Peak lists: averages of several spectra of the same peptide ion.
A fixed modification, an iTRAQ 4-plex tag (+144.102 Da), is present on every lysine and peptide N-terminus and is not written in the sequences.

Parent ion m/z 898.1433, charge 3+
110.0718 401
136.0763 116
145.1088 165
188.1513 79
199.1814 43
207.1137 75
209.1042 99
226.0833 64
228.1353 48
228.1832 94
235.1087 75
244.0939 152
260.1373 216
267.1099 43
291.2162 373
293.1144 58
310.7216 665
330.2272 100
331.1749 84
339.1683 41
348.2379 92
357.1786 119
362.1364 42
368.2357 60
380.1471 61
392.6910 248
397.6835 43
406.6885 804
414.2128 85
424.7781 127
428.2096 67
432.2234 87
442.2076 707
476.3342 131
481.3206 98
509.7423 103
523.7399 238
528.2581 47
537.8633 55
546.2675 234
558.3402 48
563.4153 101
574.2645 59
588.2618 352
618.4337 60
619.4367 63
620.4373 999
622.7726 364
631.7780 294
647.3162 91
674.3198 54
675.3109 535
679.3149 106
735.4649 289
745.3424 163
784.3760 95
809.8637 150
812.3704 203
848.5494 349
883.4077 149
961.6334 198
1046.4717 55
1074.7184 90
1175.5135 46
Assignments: 291.2162: y1, 563.4153: y2, 620.4373: y3, 310.7216: y3++, 735.4649: y4, 368.2357: y4++, 848.5494: y5, 424.7781: y5++, 961.6334: y6, 481.3206: y6++, 1074.7184: y7, 537.8633: y7++, 260.1373: b1, 331.1749: b2, 432.2234: b3, 546.2675: b4, 675.3109: b5, 812.3704: b6, 406.6885: b6++, 883.4077: b7, 442.2076: b7++, 1046.4717: b8, 523.7399: b8++, 1175.5135: b9, 588.2618: b9++, 631.7780: b10++, 745.3424: b12++, 809.8637: b13++, 414.2128: b3-H2O, 528.2581: b4-H2O, 397.6835: b6-H2O++, 622.7726: b10-H2O++, 679.3149: b11-H2O++, 647.3162: a5, 784.3760: a6, 207.1137: int. AY-CO, 209.1042: int. HA, 226.0833: int. NE-H2O, 228.1353: int. LN, 235.1087: int. AY, 244.0939: int. NE, 267.1099: int. EH, 293.1144: int. YE, 330.2272: int. GK, 339.1683: int. LNE-H2O, 357.1786: int. LNE, 362.1364: int. YES-H2O, 380.1471: int. YES, 558.3402: int. LDGK, 110.0718: imm H, 136.0763: imm Y, 145.1088: whole tag
Best match: DATNEHAYESLNELILDGKK
Conf.: 0.99
PTMs: only the fixed ones
Molecular formula: C109[13C]9H190N29[15N]3O39
Calculated monoisotopic mass: 2691.4081 Da
Explained intensity: 90%
Backbone bonds with an ion: 18 of 19
Protein match: Acidic leucine-rich nuclear phosphoprotein 32-related protein (PF14_0257, Q8ILI6)
Position in protein: 22-41
Order not fixed by the main ion series: L11-N12

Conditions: The sample comes from Plasmodium falciparum. MS/MS fragmentation: HCD.